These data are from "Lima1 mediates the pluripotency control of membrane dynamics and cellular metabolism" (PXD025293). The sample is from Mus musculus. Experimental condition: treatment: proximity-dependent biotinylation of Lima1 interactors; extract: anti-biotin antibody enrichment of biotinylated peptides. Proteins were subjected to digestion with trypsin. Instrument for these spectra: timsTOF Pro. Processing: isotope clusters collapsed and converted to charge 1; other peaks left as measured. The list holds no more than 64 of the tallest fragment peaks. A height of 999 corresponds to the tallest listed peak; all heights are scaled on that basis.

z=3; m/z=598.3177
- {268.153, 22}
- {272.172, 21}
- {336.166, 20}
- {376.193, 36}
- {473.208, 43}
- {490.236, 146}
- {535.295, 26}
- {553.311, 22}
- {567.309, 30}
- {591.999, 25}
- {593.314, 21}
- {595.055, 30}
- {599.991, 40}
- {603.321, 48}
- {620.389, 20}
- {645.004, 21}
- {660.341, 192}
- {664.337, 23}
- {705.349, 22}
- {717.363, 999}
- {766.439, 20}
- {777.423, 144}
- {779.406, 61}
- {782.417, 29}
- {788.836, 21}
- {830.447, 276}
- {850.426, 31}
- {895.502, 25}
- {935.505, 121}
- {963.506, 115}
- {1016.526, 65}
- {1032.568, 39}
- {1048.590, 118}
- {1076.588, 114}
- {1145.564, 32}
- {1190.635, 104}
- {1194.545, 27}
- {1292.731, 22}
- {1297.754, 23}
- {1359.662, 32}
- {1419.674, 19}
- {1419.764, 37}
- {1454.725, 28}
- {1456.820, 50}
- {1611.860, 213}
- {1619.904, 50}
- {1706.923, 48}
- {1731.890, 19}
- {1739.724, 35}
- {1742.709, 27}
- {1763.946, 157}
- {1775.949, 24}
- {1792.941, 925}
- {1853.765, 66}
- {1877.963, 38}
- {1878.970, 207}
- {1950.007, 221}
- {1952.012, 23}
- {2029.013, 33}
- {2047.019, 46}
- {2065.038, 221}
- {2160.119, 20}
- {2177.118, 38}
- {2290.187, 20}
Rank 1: no confident match
Observed mass: 1791.931 Da